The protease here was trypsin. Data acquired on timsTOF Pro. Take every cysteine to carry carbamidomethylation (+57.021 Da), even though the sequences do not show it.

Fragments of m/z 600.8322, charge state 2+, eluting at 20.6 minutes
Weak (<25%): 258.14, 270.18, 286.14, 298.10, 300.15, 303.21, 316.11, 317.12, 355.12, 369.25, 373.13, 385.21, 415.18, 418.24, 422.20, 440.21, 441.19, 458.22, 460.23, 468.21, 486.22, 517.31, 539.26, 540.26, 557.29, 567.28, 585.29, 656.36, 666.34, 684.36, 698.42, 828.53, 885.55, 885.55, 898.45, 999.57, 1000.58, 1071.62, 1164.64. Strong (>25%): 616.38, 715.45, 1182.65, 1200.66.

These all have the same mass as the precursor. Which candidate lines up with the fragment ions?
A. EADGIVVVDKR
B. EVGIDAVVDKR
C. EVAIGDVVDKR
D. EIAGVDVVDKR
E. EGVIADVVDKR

(A)
Count of matched b and y ions: 15 for A, 9 for B, 9 for C, 8 for D and 9 for E.

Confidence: 0.99
Annotated peaks: precursor (1200.66); y_6 (715.45); y_5 (616.38); y_2 (303.21); y_4 (517.31); y_9 (1000.58); a_5 (458.22); b_5 (486.22); y_8 (885.55); b_4 (373.13); y_7 (828.53); b_5-H2O (468.21); y_10 (1071.62); b_4-H2O (355.12); b_6 (585.29); b_6-H2O (567.28); y_3 (418.24); b_3-H2O (298.10); b_7-H2O (666.34); a_6 (557.29); b_7 (684.36); internal DGIV (385.21); y_6-NH3 (698.42); internal DGI (286.14); b_3 (316.11); b_9 (898.45); a_7 (656.36); internal GIVV (369.25); internal GIV (270.18)